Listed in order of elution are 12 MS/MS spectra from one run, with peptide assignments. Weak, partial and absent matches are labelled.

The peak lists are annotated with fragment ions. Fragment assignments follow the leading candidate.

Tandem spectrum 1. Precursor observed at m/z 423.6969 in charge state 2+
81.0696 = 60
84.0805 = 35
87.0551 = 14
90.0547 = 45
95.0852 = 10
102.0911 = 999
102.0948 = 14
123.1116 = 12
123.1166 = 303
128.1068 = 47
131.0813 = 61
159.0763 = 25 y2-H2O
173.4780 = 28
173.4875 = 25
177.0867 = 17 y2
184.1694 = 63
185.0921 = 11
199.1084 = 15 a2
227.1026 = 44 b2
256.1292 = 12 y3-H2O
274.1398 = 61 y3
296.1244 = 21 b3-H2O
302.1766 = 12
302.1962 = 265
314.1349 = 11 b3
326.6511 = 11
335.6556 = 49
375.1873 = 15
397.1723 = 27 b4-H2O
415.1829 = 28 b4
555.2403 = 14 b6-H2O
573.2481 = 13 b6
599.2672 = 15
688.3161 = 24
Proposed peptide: PESTSAPAS (90%)
Backbone bonds with an ion: 5 of 8

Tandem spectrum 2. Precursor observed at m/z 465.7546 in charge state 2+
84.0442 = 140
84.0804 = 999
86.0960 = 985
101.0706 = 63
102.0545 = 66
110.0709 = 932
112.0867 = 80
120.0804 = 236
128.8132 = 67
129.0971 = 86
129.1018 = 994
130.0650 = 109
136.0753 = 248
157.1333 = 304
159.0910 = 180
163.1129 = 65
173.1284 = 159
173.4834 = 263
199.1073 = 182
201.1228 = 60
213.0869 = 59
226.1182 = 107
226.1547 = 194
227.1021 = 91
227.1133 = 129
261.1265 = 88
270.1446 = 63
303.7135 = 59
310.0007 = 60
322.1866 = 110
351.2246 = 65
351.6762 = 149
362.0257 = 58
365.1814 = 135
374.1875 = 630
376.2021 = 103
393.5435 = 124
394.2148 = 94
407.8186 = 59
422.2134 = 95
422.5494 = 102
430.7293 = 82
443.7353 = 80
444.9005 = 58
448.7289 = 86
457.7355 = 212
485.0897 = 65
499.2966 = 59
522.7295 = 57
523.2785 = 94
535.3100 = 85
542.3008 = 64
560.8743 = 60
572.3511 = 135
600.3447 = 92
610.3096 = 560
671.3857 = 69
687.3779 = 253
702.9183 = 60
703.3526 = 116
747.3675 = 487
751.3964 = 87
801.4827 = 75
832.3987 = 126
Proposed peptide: unassigned

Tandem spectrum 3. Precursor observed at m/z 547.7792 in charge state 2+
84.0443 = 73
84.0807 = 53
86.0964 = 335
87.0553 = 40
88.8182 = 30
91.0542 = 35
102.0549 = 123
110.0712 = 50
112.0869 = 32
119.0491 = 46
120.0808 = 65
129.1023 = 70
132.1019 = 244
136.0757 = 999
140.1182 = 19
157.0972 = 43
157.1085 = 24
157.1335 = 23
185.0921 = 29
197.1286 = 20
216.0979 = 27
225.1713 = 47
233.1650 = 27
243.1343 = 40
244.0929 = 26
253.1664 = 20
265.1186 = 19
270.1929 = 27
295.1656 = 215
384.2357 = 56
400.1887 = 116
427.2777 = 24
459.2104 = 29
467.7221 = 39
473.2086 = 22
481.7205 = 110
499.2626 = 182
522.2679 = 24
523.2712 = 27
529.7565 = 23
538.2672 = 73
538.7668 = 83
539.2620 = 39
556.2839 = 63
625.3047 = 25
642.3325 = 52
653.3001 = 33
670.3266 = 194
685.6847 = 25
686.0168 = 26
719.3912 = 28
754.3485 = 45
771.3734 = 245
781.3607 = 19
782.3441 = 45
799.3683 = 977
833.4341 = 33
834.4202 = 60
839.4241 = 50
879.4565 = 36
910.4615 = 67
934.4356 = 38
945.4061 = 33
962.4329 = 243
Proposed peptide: no reliable match
Some peaks fit a peptide that may have been co-isolated: RLNDGNEYL, charge 2, m/z 547.27; its peaks: 132.1019: y1 | 270.1929: b2 | 295.1656: y2 | 384.2357: b3 | 499.2626: b4 | 556.2839: b5 | 670.3266: b6 | 799.3683: b7 | 962.4329: b8

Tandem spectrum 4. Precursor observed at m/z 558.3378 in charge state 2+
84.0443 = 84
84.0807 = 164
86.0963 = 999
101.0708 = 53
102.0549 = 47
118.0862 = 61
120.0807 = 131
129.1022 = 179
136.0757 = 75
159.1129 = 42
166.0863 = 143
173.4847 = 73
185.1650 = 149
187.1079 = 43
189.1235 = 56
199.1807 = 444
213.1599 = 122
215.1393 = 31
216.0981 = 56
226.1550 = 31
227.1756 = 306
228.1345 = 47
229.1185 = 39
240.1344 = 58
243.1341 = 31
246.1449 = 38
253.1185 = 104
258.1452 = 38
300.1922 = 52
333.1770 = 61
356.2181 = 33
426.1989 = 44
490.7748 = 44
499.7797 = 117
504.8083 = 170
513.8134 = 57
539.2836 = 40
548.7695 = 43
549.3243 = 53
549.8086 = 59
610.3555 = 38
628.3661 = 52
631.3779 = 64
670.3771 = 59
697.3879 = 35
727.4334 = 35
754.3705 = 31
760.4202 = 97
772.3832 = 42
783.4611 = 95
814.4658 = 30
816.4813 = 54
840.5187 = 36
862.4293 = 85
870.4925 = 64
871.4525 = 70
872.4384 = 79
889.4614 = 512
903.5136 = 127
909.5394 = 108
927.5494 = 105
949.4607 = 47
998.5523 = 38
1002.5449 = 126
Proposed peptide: no reliable match
Some peaks fit a peptide that may have been co-isolated: ILEEKGLSQV, charge 2, m/z 558.32; its peaks: 118.0862: y1 | 227.1756: b2 | 246.1449: y2 | 333.1770: y3 | 356.2181: b3 | 631.3779: y6 | 670.3771: b6 | 760.4202: y7 | 783.4611: b7 | 870.4925: b8 | 889.4614: y8 | 998.5523: b9 | 1002.5449: y9

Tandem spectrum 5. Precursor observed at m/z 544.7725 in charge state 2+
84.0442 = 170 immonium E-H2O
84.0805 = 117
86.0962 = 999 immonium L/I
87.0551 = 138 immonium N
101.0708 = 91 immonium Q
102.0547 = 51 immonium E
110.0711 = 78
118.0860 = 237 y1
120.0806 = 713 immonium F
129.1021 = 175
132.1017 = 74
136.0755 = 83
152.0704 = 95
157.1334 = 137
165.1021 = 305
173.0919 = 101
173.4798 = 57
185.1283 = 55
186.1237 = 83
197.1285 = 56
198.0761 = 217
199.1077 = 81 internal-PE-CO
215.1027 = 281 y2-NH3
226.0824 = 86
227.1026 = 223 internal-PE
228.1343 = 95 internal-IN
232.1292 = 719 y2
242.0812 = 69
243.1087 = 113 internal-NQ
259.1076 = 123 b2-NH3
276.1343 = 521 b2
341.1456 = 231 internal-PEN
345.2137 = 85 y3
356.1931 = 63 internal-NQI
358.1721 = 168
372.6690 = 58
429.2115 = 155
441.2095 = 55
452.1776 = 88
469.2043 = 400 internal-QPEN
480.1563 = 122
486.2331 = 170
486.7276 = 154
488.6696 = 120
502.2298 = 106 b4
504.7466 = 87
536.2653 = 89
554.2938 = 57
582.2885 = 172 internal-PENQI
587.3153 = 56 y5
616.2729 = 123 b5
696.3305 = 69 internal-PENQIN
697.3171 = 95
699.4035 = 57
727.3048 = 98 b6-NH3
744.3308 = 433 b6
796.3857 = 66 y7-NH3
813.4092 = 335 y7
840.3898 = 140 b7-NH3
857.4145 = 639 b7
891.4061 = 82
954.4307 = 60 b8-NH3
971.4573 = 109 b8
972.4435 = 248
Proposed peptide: FQPENQINV (95%)
Backbone bonds with an ion: 6 of 8 | From protein: Zinc finger C3H1 domain-containing protein (ZFC3H1, O60293) | Protein's organism: Homo sapiens

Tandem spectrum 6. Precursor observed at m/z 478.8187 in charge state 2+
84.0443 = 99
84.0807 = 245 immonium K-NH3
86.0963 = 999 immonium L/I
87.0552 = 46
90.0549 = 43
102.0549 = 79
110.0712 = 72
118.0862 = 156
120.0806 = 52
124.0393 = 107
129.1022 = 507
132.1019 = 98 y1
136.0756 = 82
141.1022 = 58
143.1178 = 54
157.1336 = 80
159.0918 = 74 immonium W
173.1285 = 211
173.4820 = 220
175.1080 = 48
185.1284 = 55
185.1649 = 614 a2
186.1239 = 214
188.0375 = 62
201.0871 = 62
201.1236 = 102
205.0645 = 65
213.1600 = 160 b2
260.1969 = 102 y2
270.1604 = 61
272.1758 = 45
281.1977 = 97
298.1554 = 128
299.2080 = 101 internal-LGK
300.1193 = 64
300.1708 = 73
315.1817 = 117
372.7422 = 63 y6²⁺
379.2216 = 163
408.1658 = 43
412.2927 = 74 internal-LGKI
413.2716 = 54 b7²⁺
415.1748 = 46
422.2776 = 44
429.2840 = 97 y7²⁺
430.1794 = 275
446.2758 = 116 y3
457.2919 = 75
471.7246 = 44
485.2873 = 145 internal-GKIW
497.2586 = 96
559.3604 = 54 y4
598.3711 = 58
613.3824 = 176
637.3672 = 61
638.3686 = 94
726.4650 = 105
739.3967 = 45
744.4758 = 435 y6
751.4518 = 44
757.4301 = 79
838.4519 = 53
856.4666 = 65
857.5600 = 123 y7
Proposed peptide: VLGKIWKL (95%)
Backbone bonds with an ion: 6 of 7

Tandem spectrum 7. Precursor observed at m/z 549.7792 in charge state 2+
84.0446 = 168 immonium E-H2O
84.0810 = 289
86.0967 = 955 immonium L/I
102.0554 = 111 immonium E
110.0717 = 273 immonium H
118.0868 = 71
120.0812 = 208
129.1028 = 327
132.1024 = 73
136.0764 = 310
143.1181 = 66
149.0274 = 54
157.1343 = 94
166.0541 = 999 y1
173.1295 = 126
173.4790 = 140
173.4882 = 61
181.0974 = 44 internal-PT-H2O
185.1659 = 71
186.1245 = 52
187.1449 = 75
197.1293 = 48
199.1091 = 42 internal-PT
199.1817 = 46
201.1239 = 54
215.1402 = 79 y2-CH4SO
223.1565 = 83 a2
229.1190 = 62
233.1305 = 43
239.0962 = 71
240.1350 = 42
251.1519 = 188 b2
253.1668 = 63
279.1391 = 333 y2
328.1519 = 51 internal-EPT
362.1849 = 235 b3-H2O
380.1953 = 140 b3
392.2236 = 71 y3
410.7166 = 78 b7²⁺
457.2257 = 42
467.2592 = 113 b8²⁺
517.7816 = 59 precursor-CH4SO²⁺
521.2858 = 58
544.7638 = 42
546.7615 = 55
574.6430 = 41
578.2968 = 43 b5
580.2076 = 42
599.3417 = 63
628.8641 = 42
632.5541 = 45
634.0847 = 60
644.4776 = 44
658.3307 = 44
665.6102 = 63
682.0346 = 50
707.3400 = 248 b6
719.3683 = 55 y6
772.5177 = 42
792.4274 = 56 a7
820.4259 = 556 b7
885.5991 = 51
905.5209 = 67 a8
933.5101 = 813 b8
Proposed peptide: HLEPTELLM[Oxidation] (95%)
Backbone bonds with an ion: 6 of 8 | From protein: Zinc finger E-box-binding homeobox 2 (ZEB2, O60315) | Protein's organism: Homo sapiens

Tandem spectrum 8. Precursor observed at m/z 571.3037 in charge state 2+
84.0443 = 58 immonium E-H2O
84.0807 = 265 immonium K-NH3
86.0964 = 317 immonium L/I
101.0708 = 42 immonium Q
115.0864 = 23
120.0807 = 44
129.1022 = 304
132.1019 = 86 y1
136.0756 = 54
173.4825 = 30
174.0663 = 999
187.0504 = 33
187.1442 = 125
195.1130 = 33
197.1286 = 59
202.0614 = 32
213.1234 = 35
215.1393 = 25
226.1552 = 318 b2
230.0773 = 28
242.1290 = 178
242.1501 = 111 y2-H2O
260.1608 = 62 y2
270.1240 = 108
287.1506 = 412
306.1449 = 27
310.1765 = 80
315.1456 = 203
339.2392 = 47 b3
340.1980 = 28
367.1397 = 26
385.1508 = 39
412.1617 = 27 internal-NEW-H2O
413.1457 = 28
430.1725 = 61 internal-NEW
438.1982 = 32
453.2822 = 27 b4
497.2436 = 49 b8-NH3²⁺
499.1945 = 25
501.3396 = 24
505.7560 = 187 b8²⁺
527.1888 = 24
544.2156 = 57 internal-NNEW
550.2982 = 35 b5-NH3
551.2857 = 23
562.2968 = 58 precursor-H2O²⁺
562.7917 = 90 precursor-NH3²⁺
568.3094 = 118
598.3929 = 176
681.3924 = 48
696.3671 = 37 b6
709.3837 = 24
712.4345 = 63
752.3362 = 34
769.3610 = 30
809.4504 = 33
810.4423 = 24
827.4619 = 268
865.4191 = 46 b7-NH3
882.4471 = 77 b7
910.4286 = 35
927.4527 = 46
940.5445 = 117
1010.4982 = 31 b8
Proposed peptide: KPLNNEWQL (95%)
Backbone bonds with an ion: 6 of 8 | From protein: Cap-specific mRNA (nucleoside-2'-O-)-methyltransferase 2 (CMTR2, Q8IYT2) | Protein's organism: Homo sapiens

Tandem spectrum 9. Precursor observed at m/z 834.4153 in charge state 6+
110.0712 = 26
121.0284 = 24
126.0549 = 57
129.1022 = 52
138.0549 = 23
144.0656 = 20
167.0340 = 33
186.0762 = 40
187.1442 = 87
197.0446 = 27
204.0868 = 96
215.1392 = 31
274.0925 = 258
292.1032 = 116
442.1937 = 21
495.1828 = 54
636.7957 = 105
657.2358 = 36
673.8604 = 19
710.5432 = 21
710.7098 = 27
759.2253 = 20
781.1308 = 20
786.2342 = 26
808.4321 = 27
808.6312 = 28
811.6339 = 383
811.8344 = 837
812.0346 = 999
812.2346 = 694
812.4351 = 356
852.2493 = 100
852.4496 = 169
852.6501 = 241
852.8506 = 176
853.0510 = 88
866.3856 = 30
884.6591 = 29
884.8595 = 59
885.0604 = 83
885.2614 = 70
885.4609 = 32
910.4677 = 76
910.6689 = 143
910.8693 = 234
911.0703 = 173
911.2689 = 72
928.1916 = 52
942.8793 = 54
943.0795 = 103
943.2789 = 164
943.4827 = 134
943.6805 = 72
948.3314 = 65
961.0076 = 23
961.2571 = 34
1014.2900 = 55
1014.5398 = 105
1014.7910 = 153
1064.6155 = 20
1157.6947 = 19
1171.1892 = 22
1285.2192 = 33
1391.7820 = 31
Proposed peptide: not identified

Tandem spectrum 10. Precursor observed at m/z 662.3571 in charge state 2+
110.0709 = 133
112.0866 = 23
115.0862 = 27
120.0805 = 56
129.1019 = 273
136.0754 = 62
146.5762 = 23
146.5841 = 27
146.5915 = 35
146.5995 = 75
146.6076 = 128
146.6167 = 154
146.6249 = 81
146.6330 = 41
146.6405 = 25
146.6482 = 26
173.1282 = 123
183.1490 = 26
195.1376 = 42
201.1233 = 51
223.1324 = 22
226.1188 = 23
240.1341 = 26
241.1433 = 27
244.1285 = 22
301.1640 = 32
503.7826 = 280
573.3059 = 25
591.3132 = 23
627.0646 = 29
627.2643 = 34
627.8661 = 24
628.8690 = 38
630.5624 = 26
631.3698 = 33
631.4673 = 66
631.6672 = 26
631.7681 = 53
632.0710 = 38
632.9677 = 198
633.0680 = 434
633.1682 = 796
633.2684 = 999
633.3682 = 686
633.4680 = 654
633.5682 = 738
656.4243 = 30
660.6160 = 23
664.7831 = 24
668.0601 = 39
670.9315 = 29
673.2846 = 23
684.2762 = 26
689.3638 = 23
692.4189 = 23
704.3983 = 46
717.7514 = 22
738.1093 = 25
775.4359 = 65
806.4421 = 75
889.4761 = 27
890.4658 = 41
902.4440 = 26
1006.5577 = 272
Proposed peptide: unidentified

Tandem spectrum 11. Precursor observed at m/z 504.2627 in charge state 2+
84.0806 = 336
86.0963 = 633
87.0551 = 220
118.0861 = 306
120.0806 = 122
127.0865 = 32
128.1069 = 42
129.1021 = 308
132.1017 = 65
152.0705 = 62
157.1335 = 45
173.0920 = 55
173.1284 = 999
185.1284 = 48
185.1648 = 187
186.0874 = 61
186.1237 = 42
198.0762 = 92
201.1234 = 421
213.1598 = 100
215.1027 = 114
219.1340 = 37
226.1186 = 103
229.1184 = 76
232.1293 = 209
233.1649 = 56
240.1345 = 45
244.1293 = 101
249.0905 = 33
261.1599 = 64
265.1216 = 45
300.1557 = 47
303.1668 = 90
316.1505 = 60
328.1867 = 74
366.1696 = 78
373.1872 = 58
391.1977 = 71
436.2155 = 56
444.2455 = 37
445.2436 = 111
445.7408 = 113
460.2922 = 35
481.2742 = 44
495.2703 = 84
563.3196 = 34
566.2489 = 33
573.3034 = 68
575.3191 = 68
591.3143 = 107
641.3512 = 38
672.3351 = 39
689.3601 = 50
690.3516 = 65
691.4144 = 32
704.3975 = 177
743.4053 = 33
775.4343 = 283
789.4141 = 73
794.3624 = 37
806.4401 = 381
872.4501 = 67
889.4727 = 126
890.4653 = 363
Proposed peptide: unidentified
Some peaks fit a peptide that may have been co-isolated: SLDKFLANV, charge 2, m/z 503.78; its peaks: 118.0861: y1 | 201.1234: b2 | 232.1293: y2 | 303.1668: y3 | 316.1505: b3 | 444.2455: b4 | 563.3196: y5 | 591.3143: b5 | 691.4144: y6 | 704.3975: b6 | 775.4343: b7 | 806.4401: y7 | 889.4727: b8

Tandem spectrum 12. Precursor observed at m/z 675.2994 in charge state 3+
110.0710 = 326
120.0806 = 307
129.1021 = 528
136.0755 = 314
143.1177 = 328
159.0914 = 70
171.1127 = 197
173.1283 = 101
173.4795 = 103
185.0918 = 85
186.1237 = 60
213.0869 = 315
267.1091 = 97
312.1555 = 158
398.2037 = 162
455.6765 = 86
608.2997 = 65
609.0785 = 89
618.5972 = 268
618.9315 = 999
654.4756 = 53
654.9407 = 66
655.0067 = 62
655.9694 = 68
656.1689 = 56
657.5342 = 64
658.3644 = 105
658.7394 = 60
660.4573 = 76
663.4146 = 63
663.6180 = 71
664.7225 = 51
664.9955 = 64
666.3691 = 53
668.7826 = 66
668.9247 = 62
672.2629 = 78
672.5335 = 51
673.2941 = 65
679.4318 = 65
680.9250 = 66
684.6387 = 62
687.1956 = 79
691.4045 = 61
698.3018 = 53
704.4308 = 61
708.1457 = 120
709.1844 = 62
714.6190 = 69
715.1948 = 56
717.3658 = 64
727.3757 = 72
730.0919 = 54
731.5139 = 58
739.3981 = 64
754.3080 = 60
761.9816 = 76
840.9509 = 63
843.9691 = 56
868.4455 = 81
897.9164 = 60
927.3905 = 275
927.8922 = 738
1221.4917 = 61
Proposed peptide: none found

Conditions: Organism: Homo sapiens. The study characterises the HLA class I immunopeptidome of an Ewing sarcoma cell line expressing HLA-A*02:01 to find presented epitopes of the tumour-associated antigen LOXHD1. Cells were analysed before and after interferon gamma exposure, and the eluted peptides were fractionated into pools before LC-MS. Experimental condition: run type: fraction series; strain: SK-N-MC expressing HLA-A*02:01; material: cells; health: Ewing sarcoma; treatment: interferon gamma; dose: 100 IU/mL; time: 24 h; extract: HLA class I peptides (bb7.2 immunoprecipitation); fraction: 6. These peptides were analyzed without prior protease digestion. MS instrument: Orbitrap Fusion | fragmentation: HCD.